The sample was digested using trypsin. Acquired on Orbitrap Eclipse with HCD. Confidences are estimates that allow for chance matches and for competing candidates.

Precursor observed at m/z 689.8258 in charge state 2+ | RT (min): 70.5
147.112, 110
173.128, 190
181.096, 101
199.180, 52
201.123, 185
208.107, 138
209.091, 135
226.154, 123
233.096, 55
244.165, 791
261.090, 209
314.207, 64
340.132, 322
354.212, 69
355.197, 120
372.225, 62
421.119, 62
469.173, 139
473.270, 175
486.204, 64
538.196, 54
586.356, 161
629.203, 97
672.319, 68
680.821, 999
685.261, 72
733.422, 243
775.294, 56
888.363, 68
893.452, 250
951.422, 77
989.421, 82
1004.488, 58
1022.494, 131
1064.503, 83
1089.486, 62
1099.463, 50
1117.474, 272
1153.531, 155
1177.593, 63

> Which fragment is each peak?
precursor-H2O^2 = 680.821, y2 = 244.165, b3-NH3 = 340.132, b9-H2O = 1117.474, y7 = 893.452, y6 = 733.422, internal ME = 261.090, y4 = 473.270, y5 = 586.356, y9 = 1153.531, b4-NH3 = 469.173, b2-H2O = 208.107, b2-NH3 = 209.091, y8 = 1022.494, y2-H2O = 226.154, y3-NH3 = 355.197, y1 = 147.112, b5-NH3 = 629.203, b8-H2O = 989.421, y3-H2O = 354.212, b7-H2O = 888.363, b4 = 486.204, y3 = 372.225, internal MEC(+57.02) = 421.119, y8-H2O = 1004.488, b6-H2O = 775.294, internal ME-CO = 233.096

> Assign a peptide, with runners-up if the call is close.
1) QPMEC(+57.02)FLTQPK | confident, 99%